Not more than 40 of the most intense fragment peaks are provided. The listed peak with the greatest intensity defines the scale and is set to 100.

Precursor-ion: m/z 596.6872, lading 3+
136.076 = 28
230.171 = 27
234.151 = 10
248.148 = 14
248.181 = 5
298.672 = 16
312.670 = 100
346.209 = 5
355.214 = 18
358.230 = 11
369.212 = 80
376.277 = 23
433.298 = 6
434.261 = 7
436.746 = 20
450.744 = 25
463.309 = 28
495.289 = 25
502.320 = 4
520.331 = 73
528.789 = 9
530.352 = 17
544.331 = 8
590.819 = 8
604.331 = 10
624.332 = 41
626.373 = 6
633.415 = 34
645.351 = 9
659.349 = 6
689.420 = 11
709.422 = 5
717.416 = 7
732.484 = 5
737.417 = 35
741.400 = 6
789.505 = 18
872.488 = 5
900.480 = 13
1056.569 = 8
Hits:
  (+229.16)-QHELYVGVLGSK(+229.16), probability 0.99
Molecular formula: C76[13C]8H136N18[15N]2O22 | Monoisotopic mass: 1787.0347 Da | Error: +2.8 ppm | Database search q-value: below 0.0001 | Protein: N(G),N(G)-dimethylarginine dimethylaminohydrolase 1 (Ddah1, Q9CWS0) | Position in protein: 46-57 | Protein's organism: Mus musculus | Measured neutral mass: 1787.040 Da
Peak labels: 376.277 y1, 463.309 y2, 520.331 y3, 633.415 y4, 732.484 y5, 789.505 y6, 358.230 b1, 495.289 b2, 248.148 b2++, 624.332 b3, 312.670 b3++, 737.417 b4, 369.212 b4++, 900.480 b5, 450.744 b5++, 1056.569 b7, 528.789 b7++, 502.320 y3-H2O, 709.422 a4, 872.488 a5, 136.076 imm(Y), 230.171 intact tag

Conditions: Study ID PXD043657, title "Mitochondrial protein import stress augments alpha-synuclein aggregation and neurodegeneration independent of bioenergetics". The sample was sourced from Mus musculus. Recorded for this sample: material: spinal cord, Triton X-100 insoluble fraction; extract: 0.5% Triton X-100 insoluble fraction. Protein cleavage by trypsin. Acquisition was done on Orbitrap Fusion Lumos.